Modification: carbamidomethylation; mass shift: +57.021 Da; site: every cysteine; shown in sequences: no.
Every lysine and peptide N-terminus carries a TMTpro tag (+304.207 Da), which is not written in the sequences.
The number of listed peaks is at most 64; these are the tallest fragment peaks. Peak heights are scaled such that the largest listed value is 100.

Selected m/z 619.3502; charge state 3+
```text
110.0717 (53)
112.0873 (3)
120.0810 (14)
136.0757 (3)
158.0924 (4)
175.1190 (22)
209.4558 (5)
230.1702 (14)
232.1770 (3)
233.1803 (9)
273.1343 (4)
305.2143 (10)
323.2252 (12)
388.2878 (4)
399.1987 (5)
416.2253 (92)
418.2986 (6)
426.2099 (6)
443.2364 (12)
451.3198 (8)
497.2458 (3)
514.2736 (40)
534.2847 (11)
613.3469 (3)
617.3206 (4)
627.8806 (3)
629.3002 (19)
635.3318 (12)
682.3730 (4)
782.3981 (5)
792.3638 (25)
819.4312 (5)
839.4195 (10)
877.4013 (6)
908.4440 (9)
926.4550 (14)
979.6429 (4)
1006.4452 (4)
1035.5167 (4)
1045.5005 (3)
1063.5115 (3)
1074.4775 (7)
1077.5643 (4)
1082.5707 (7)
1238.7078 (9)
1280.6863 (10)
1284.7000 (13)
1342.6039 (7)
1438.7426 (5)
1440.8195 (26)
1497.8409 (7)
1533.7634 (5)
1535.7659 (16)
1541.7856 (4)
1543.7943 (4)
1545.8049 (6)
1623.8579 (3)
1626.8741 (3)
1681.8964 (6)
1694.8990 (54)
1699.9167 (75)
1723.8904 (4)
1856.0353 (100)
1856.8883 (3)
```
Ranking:
- LKESTSAN(+0.98)GPSR (prob. 99%)
Formula: C66[13C]14H136N18[15N]4O27
Calculated monoisotopic mass: 1855.0296 Da
Mass error: -0.5 ppm
Intensity explained: 35%
Measured neutral mass: 1855.029 Da
Order not shown by the fragments: S4-S6, A7-N8, P10-S11
Peak labels:
```text
110.0717 (53) "?"
112.0873 (3) "imm. R-NH3"
120.0810 (14) "?"
136.0757 (3) "?"
158.0924 (4) "y(1)-NH3"
175.1190 (22) "y(1)"
209.4558 (5) "?"
230.1702 (14) "?"
232.1770 (3) "?"
233.1803 (9) "?"
273.1343 (4) "?"
305.2143 (10) "whole tag"
323.2252 (12) "?"
388.2878 (4) "?"
399.1987 (5) "y(4)-NH3"
416.2253 (92) "y(4)"
418.2986 (6) "b(1)"
426.2099 (6) "?"
443.2364 (12) "?"
451.3198 (8) "?"
497.2458 (3) "?"
514.2736 (40) "?"
534.2847 (11) "?"
613.3469 (3) "precursor-H2O^3"
617.3206 (4) "?"
627.8806 (3) "b(6)^2"
629.3002 (19) "?"
635.3318 (12) "?"
682.3730 (4) "?"
782.3981 (5) "?"
792.3638 (25) "?"
819.4312 (5) "?"
839.4195 (10) "?"
877.4013 (6) "y(9)"
908.4440 (9) "?"
926.4550 (14) "?"
979.6429 (4) "b(3)"
1006.4452 (4) "y(10)"
1035.5167 (4) "?"
1045.5005 (3) "?"
1063.5115 (3) "?"
1074.4775 (7) "?"
1077.5643 (4) "?"
1082.5707 (7) "?"
1238.7078 (9) "?"
1280.6863 (10) "?"
1284.7000 (13) "?"
1342.6039 (7) "?"
1438.7426 (5) "y(11)"
1440.8195 (26) "b(8)"
1497.8409 (7) "b(9)"
1533.7634 (5) "?"
1535.7659 (16) "?"
1541.7856 (4) "?"
1543.7943 (4) "?"
1545.8049 (6) "?"
1623.8579 (3) "?"
1626.8741 (3) "?"
1681.8964 (6) "?"
1694.8990 (54) "?"
1699.9167 (75) "?"
1723.8904 (4) "?"
1856.0353 (100) "precursor"
1856.8883 (3) "?"
```

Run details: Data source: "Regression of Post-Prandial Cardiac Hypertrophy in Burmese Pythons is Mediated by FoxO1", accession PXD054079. Source organism: Python bivittatus. Recorded for this sample: material: heart ventricle tissue; mixed: pooled feeding timepoints (TMT multiplex). Enzyme used for proteolysis: trypsin. The instrument in this experiment was Q Exactive HF-X. Where isotope peaks gave a fragment's charge, it was converted to its singly charged m/z.